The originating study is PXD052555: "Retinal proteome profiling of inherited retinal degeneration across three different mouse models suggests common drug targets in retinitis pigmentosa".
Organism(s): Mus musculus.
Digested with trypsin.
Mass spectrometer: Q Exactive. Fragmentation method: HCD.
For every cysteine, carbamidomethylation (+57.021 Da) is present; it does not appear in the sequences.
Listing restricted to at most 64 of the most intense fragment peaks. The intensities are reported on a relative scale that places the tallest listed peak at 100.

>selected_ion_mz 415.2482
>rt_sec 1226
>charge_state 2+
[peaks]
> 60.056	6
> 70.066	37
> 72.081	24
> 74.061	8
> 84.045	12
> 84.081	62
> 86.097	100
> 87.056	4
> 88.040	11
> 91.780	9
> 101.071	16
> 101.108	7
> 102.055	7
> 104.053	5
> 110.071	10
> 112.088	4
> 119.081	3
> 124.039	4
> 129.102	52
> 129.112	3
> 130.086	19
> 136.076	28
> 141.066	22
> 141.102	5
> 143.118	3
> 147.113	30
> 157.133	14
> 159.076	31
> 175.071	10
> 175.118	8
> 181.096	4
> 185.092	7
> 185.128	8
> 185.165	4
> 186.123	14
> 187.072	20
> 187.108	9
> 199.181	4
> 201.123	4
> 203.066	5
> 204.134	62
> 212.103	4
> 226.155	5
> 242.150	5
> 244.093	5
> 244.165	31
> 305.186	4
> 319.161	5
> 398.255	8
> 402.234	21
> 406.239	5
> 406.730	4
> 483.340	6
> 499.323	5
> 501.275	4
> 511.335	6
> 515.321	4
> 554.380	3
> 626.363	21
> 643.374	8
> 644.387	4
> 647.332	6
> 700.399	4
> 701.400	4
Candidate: RGIALDGK (0.65); or RGLALDGK (0.30)
The I/L forms fit the peaks equally well.
Measured neutral mass: 828.482 Da
Fragment matches (best match):
84.081	immonium K-NH3
86.097	immonium L/I
88.040	immonium D
101.108	immonium K
112.088	immonium R-NH3
129.102	y1-H2O
129.112	a1
130.086	y1-NH3
147.113	y1
186.123	y2-H2O
187.108	y2-NH3
204.134	y2
242.150	GIA internal
319.161	y3
398.255	b4
406.239	precursor-H2O++
483.340	a5
511.335	b5
626.363	b6